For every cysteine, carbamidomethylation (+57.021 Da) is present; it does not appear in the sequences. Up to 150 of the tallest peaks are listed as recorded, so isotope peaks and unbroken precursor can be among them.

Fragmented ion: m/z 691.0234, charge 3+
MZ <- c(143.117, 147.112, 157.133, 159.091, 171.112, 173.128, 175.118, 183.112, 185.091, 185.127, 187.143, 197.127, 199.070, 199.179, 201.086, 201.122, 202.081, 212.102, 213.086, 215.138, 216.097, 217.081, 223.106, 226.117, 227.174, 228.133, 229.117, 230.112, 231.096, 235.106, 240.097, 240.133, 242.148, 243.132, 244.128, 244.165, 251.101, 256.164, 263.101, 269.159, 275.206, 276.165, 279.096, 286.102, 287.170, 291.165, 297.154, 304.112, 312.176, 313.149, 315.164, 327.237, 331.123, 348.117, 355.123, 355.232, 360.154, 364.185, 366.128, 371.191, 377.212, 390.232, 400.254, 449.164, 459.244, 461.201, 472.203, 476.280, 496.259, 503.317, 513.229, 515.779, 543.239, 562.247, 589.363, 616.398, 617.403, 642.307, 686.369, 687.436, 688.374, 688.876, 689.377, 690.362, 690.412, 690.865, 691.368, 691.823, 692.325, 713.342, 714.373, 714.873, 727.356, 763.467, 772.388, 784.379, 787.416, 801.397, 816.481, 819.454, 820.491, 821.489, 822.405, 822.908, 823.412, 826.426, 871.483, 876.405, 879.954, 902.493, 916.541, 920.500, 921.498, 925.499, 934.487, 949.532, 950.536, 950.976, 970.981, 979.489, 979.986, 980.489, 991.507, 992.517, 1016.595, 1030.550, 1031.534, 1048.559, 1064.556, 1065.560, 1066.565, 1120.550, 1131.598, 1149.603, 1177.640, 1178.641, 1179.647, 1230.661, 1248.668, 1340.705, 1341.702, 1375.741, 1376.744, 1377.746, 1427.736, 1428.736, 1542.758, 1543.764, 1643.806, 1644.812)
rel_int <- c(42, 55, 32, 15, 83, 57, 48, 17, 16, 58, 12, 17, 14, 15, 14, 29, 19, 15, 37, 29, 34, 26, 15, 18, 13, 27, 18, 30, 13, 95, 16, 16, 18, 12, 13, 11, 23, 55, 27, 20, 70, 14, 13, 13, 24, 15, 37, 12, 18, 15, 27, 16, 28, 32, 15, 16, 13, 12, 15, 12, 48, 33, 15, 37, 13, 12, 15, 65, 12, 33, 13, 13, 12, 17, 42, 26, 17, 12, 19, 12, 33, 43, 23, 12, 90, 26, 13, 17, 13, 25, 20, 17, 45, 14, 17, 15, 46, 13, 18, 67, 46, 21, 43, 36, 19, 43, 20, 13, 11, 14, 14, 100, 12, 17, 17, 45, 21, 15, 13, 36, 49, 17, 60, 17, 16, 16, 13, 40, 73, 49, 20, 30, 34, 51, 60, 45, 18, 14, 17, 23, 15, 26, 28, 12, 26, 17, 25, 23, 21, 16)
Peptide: LGGSLTDSYLDEGFLLDKK
Confidence in the match: 0.99
Next best: n/a
Modifications: none | Chemical formula: C93H147N21O32 | Calculated mass: 2070.0521 Da | Share of listed intensity explained: 37% | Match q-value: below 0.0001 | From protein: T-complex protein 1 subunit beta (CCT2, A0A671W8P1) | Measured neutral mass: 2070.048 Da | Residues the ladder does not order: none
Peak identities:
* 147.112 = y1+
* 275.206 = y2+
* 390.232 = y3+
* 503.317 = y4+
* 616.398 = y5+
* 763.467 = y6+
* 820.491 = y7+
* 949.532 = y8+
* 1064.556 = y9+
* 1177.640 = y10+
* 1340.705 = y11+
* 1427.736 = y12+
* 714.373 = y12++
* 1542.758 = y13+
* 1643.806 = y14+
* 822.405 = y14++
* 950.976 = y17++
* 979.489 = y18++
* 171.112 = b2+
* 228.133 = b3+
* 315.164 = b4+
* 970.981 = y18-NH3++
* 297.154 = b4-H2O+
* 713.342 = b8-H2O+
* 876.405 = b9-H2O+
* 143.117 = a2+
* 287.170 = a4+
* 202.081 = internal-GGS
* 286.102 = internal-TDS-H2O
* 304.112 = internal-TDS
* 348.117 = internal-DSY-H2O
* 364.185 = internal-SYL
* 366.128 = internal-DSY
* 449.164 = internal-DEGF
* 617.403 = y5+ M+1
* 714.873 = y12++ M+1
* 821.489 = y7+ M+1
* 822.908 = y14++ M+1
* 823.412 = y14++ M+2
* 950.536 = y8+ M+1
* 979.986 = y18++ M+1
* 980.489 = y18++ M+2
* 1065.560 = y9+ M+1
* 1066.565 = y9+ M+2
* 1178.641 = y10+ M+1
* 1179.647 = y10+ M+2
* 1341.702 = y11+ M+1
* 1428.736 = y12+ M+1
* 1543.764 = y13+ M+1
* 1644.812 = y14+ M+1

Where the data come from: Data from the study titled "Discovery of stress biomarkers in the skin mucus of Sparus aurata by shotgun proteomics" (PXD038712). Organism of origin: Sparus aurata. Sample conditions: material: skin mucus; treatment: hypoxia. Digestion of the proteins employed trypsin. Instrument: Q Exactive.